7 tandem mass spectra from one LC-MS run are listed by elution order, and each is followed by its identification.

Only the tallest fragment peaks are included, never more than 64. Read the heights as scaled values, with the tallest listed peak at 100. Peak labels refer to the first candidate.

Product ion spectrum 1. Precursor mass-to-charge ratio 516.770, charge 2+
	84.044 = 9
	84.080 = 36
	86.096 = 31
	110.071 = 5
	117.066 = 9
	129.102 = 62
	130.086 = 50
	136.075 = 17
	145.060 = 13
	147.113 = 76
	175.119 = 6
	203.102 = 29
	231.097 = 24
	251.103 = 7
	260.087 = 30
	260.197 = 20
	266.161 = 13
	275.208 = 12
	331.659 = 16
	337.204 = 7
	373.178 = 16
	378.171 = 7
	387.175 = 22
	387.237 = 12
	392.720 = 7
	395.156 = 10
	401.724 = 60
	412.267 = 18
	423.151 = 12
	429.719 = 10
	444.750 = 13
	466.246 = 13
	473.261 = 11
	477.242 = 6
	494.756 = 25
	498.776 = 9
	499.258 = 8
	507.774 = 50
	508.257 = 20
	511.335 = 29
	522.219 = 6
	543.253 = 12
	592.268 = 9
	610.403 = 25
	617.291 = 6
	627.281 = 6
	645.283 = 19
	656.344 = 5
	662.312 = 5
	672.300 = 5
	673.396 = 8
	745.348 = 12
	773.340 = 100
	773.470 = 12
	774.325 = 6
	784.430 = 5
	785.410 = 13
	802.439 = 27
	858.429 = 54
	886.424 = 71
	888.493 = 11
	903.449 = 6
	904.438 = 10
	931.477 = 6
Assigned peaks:
y1 +K: 147.11
y2 +I: 260.20
y5 +REQ: 673.40
y5 2+: 337.20
y6 +E: 802.44
y6 2+: 401.72
y7 +E: 931.48
y7 2+: 466.25
b2 +TE: 231.10
b5 +ERE: 645.28
b6 +Q: 773.34
b6 2+: 387.18
b7 +I: 886.42
y1-H2O: 129.10
y1-NH3: 130.09
y6-H2O: 784.43
y6-NH3: 785.41
y6-H2O 2+: 392.72
b6-H2O 2+: 378.17
a2: 203.10
a5: 617.29
a6: 745.35
a7: 858.43
p-NH3 2+: 508.26
int. EREQ: 543.25
immonium E-H2O: 84.04
immonium K-NH3: 84.08
immonium L/I: 86.10
Match: TEEREQIK - 0.99
Monoisotopic mass: 1031.5247 Da | Matched intensity: 64% | Backbone bonds with an ion: 6 of 7 | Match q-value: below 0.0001 | From protein: Keratin, type II cytoskeletal 5 (KRT5, P13647)

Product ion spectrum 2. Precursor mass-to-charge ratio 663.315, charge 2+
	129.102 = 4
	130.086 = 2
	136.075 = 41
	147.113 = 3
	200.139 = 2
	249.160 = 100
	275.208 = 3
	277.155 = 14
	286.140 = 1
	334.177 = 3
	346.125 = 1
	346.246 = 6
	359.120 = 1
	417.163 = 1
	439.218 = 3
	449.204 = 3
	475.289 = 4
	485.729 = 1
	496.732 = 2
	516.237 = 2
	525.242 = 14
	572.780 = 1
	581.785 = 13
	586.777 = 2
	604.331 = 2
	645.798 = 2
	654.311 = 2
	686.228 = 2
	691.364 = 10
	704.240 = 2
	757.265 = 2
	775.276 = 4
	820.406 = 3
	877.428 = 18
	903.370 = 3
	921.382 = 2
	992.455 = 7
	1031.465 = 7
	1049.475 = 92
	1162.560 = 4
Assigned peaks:
y1 +K: 147.11
y2 +K: 275.21
y3 +A: 346.25
y4 +E: 475.29
y5 +E: 604.33
y6 +S: 691.36
y7 +E: 820.41
y8 +G: 877.43
y8 2+: 439.22
y9 +D: 992.46
y9 2+: 496.73
y10 +G: 1049.48
y10 2+: 525.24
y11 +I: 1162.56
y11 2+: 581.79
b2 +YI: 277.16
b3 +G: 334.18
b4 +D: 449.20
y1-H2O: 129.10
y1-NH3: 130.09
y10-H2O: 1031.47
y10-H2O 2+: 516.24
y11-H2O 2+: 572.78
a2: 249.16
p-H2O 2+: 654.31
int. AK: 200.14
int. IGD: 286.14
int. ESE: 346.13
int. GDGE: 359.12
int. SEEA: 417.16
immonium Y: 136.08
Match: YIGDGESEEAKK - 0.99
Monoisotopic mass: 1324.6147 Da | Matched intensity: 95% | Backbone bonds with an ion: 11 of 11 | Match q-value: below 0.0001

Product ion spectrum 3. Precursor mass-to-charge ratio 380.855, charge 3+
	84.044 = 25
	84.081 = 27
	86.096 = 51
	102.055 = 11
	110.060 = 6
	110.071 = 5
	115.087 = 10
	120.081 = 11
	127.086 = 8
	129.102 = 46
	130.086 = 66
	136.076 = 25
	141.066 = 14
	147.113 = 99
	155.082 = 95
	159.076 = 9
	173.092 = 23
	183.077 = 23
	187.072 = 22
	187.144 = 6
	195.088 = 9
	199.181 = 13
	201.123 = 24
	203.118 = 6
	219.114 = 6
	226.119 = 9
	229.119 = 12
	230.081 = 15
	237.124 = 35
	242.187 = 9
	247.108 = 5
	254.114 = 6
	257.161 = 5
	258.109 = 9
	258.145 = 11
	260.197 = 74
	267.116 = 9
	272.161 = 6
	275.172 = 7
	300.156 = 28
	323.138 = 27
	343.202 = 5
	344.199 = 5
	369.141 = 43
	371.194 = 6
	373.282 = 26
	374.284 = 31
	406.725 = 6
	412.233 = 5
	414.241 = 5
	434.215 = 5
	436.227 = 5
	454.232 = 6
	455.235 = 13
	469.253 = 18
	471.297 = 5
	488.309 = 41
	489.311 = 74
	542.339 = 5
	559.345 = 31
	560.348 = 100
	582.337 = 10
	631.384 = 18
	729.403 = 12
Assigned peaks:
y1 +K: 147.11
y2 +Q: 275.17
y3 +H: 412.23
y4 +G: 469.25
y5 +I: 582.34
y6 +F: 729.40
y1-H2O: 129.10
y1-NH3: 130.09
y2-H2O: 257.16
y2-NH3: 258.15
b2-H2O: 247.11
a2: 237.12
immonium Q-NH3: 84.04
immonium K-NH3: 84.08
immonium L/I: 86.10
immonium H: 110.07
immonium F: 120.08
immonium Y: 136.08
Match: TYM[+15.9949]FIGHQK - 0.99
Monoisotopic mass: 1139.5434 Da | Matched intensity: 34% | Backbone bonds with an ion: 6 of 8 | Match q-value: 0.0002

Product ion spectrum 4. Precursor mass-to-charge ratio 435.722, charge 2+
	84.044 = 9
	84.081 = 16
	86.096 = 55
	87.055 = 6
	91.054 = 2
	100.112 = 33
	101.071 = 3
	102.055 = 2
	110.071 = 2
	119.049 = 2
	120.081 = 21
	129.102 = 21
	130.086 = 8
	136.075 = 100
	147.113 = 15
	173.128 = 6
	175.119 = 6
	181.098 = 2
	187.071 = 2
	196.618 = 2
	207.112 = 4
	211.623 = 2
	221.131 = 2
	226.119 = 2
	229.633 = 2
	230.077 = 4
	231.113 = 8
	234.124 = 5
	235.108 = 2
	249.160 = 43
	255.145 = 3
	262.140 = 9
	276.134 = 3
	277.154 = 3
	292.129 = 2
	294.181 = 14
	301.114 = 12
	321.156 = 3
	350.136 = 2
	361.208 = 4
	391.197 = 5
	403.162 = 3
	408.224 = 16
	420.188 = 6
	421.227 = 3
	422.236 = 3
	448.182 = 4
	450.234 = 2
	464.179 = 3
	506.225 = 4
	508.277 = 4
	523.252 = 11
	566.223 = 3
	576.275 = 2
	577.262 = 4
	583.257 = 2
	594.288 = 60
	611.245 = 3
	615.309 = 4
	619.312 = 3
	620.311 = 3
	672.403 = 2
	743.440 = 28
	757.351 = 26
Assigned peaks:
y1 +K: 147.11
y2 +F: 294.18
y3 +N: 408.22
y4 +D: 523.25
y5 +A: 594.29
y6 +Y: 757.35
b2 +LY: 277.15
b5 +ADN: 577.26
y1-H2O: 129.10
y1-NH3: 130.09
y3-NH3: 391.20
y4-NH3: 506.23
y5-H2O: 576.28
a2: 249.16
int. AD: 187.07
int. YA-CO: 207.11
int. DN: 230.08
int. YA: 235.11
int. ADN: 301.11
int. YAD: 350.14
int. ADNF: 448.18
int. YADN: 464.18
immonium K-NH3: 84.08
immonium L/I: 86.10
immonium N: 87.06
immonium F: 120.08
immonium Y: 136.08
Match: LYADNFK - 0.99
Monoisotopic mass: 869.4283 Da | Matched intensity: 72% | Backbone bonds with an ion: 6 of 6 | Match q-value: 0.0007 | From protein: NADH dehydrogenase [ubiquinone] iron-sulfur protein 4, mitochondrial (KIW84_042509, A0A9D4XCQ2)

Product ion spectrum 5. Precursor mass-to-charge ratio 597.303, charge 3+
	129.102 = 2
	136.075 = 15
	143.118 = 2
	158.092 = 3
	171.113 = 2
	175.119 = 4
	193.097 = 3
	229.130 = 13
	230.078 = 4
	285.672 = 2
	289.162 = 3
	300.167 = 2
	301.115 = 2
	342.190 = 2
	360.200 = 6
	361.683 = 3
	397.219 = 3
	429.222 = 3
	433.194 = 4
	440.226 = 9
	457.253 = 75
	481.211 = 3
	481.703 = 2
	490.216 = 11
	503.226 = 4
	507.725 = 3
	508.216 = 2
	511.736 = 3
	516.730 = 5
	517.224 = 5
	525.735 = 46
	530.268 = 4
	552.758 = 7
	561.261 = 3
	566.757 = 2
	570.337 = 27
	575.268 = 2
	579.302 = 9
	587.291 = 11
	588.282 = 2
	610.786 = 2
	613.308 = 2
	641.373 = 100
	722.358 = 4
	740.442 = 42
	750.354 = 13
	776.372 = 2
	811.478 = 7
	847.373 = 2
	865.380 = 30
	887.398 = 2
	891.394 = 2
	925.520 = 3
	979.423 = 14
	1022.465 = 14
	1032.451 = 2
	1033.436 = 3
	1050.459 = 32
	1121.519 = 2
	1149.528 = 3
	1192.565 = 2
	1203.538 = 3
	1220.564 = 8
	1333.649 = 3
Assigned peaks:
y1 +R: 175.12
y3 +GG: 289.16
y4 +A: 360.20
y5 +P: 457.25
y5 2+: 229.13
y6 +L: 570.34
y6 2+: 285.67
y7 +A: 641.37
y8 +V: 740.44
y9 +A: 811.48
y10 +N: 925.52
b4: 342.19
b5 +S: 429.22
b6 +T: 530.27
b7 +G: 587.29
b8 +Y: 750.35
b9 +D: 865.38
b9 2+: 433.19
b10 +N: 979.42
b10 2+: 490.22
b11 +A: 1050.46
b11 2+: 525.74
b12 +V: 1149.53
b12 2+: 575.27
b13 +A: 1220.56
b13 2+: 610.79
b14 +L: 1333.65
y1-NH3: 158.09
y5-NH3: 440.23
b9-H2O: 847.37
b10-H2O 2+: 481.21
b10-NH3 2+: 481.70
b11-H2O: 1032.45
b11-NH3: 1033.44
b11-H2O 2+: 516.73
b11-NH3 2+: 517.22
b12-NH3 2+: 566.76
b13-NH3: 1203.54
a8: 722.36
a11: 1022.47
a13: 1192.57
int. AV-CO: 143.12
int. AV: 171.11
int. DN: 230.08
int. DNA: 301.12
immonium Y: 136.08
Match: GRGASTGYDNAVALPAGGR - 0.99
Monoisotopic mass: 1788.8867 Da | Matched intensity: 91% | Backbone bonds with an ion: 14 of 18 | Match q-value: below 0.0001

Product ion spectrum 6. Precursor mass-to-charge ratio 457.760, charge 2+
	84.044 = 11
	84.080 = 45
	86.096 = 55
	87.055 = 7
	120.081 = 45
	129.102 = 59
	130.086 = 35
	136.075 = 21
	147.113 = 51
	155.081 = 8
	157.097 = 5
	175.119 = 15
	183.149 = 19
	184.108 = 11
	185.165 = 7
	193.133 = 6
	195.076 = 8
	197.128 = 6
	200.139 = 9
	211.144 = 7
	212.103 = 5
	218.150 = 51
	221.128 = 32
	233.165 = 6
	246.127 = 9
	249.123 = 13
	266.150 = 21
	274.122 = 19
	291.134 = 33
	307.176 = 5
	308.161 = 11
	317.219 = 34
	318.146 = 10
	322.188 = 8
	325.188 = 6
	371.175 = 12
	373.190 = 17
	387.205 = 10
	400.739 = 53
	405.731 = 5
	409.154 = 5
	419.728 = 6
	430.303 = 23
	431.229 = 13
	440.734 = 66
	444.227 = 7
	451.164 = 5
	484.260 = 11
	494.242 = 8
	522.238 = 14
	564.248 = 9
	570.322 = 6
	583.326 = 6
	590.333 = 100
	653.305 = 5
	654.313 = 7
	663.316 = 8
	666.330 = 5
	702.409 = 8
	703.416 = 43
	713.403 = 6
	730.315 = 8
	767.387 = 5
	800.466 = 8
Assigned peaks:
y1 +K: 147.11
y2 +A: 218.15
y3 +V: 317.22
y4 +L: 430.30
y5 +C[+57.0215]: 590.33
y6 +L: 703.42
y7 +P: 800.47
y7 2+: 400.74
b2 +NP: 212.10
b3 +L: 325.19
y1-H2O: 129.10
y1-NH3: 130.09
y2-H2O: 200.14
b2-NH3: 195.08
b3-H2O: 307.18
b3-NH3: 308.16
a1: 87.06
a2: 184.11
int. PL-CO: 183.15
int. PL: 211.14
int. LC[+57.0215]-CO: 246.13
int. LC[+57.0215]: 274.12
int. PLC[+57.0215]: 371.18
int. C[+57.0215]LV: 373.19
int. LC[+57.0215]L: 387.21
int. C[+57.0215]LVA: 444.23
int. PLC[+57.0215]L: 484.26
int. PLC[+57.0215]LV: 583.33
immonium K-NH3: 84.08
immonium L/I: 86.10
Match: NPLC[+57.0215]LVAK - 0.99
Monoisotopic mass: 913.5055 Da | Matched intensity: 63% | Backbone bonds with an ion: 7 of 7 | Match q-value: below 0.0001

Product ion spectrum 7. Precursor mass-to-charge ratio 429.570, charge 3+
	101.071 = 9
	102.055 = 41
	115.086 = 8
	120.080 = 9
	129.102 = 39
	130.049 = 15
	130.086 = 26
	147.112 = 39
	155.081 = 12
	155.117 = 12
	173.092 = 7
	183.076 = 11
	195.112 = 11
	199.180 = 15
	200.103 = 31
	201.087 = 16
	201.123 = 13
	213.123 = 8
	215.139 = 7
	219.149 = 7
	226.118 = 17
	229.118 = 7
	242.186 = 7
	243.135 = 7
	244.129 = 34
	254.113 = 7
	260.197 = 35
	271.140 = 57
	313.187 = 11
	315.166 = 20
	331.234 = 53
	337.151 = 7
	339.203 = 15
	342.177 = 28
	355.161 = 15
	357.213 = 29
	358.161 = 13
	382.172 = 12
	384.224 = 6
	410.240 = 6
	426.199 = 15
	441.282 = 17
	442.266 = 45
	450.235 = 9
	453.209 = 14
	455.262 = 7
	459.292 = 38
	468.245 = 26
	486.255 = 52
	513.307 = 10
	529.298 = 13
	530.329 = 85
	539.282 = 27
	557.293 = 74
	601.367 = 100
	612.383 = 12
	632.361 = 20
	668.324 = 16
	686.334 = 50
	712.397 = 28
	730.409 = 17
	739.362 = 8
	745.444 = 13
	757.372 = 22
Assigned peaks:
y1 +K: 147.11
y2 +L: 260.20
y3 +A: 331.23
y4 +Q: 459.29
y5 +A: 530.33
y6 +A: 601.37
y7 +E: 730.41
b2 +KD: 244.13
b3 +L: 357.21
b4 +E: 486.26
b5 +A: 557.29
b6 +E: 686.33
b7 +A: 757.37
y1-H2O: 129.10
y1-NH3: 130.09
y2-H2O: 242.19
y4-H2O: 441.28
y4-NH3: 442.27
y5-NH3: 513.31
y7-H2O: 712.40
b2-H2O: 226.12
b3-H2O: 339.20
b4-H2O: 468.25
b5-H2O: 539.28
b6-H2O: 668.32
b7-H2O: 739.36
a5: 529.30
int. EA-CO: 173.09
int. EA-H2O: 183.08
int. AQ: 200.10
int. EA: 201.09
int. DL-CO: 201.12
int. LE-CO: 215.14
int. DL: 229.12
int. LE: 243.14
int. AAQ: 271.14
int. QAL: 313.19
int. AAQA: 342.18
int. DLE: 358.16
int. AQAL: 384.22
immonium Q: 101.07
immonium E: 102.06
Match: KDLEAEAAQALK - 0.99
Monoisotopic mass: 1285.6878 Da | Matched intensity: 82% | Backbone bonds with an ion: 10 of 11 | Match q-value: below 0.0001 | From protein: Outer envelope protein 80 (KIW84_057916, A0A9D4X4X6)

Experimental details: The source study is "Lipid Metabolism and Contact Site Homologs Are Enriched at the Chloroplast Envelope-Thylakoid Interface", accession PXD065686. Species: Lathyrus oleraceus. Sample conditions: material: chloroplast membrane fraction; extract: sucrose gradient membrane fraction, in-gel tryptic digest. Cleaved with trypsin. Instrument: Orbitrap Eclipse.